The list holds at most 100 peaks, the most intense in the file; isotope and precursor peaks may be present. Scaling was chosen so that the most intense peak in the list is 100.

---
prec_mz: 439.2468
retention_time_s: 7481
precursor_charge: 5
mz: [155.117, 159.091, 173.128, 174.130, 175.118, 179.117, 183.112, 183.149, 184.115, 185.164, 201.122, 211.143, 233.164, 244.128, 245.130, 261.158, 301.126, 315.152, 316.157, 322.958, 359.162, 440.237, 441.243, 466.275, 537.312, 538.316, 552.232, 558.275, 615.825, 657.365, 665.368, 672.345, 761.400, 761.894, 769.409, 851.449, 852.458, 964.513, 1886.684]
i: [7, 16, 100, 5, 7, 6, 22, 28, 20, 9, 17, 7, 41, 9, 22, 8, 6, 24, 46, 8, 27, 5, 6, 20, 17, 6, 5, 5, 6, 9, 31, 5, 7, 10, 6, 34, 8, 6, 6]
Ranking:
* TVLFPIKYHEIWQAYKR, probability 99%
Error: +1.5 ppm; Matched intensity: 65%; Bond coverage: 8 of 16; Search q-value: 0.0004
Peak identities: y1 at 175.118 | y3 at 466.275 | y4 at 537.312 | y5 at 665.368 | y6 at 851.449 | y9^2+ at 615.825 | y11^2+ at 761.400 | b2 at 201.122 | b2-H2O at 183.112 | a2 at 173.128 | PI-CO internal at 183.149 | PI internal at 211.143 | LF-CO internal at 233.164 | FP internal at 245.130 | LF internal at 261.158 | YH internal at 301.126 | immonium W at 159.091 | a2 13C at 174.130 | y4 13C at 538.316 | y6 13C at 852.458

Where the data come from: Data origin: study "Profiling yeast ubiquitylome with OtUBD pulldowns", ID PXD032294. The sample was prepared from Saccharomyces cerevisiae. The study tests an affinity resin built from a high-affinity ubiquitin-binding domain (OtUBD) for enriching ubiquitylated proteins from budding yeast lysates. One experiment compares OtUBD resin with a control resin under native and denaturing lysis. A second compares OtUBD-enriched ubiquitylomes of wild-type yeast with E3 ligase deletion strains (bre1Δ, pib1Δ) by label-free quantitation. Conditions of this sample: material: whole cell lysate, affinity pulldown eluate; medium: YPD; time: mid-exponential phase. Digestion: trypsin. Data acquired on Q Exactive.